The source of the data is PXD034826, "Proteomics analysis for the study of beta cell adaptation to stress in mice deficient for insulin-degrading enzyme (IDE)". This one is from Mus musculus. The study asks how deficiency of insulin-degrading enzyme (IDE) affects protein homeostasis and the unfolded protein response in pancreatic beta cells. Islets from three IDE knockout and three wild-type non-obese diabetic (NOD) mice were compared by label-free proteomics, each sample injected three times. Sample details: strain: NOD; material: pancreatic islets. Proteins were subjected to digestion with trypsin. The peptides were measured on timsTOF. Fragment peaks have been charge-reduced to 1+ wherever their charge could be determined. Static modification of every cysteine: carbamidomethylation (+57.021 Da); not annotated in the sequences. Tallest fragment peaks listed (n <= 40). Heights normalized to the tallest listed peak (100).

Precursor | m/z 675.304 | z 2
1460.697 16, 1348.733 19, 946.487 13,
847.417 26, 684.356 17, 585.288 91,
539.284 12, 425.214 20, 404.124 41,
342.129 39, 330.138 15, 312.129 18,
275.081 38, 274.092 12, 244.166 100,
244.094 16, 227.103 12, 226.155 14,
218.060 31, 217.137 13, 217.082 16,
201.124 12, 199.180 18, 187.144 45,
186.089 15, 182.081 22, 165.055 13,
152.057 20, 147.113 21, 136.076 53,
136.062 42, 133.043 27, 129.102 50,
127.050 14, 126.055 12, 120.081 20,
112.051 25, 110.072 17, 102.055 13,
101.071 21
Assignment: CGGEVYVPEDPK, high, 99%
Mods: only the fixed ones; Elemental formula: C58H88N14O21S; Calculated monoisotopic mass: 1348.5969 Da; Bond coverage: 8 of 11; Protein: 4-trimethylaminobutyraldehyde dehydrogenase (Aldh9a1, Q9JLJ2); Species: Mus musculus; Observed mass: 1348.593 Da; Peptide ends: one end was not made by the enzyme
Fragment matches: 102.055 -> immonium E | 129.102 -> y1-H2O | 133.043 -> a1 | 136.076 -> immonium Y | 147.113 -> y1 | 218.060 -> b2 | 226.155 -> y2-H2O | 227.103 -> internal-PE | 244.094 -> internal-GGE | 244.166 -> y2 | 275.081 -> b3 | 342.129 -> internal-PED | 404.124 -> b4 | 585.288 -> y5 | 684.356 -> y6 | 847.417 -> y7 | 946.487 -> y8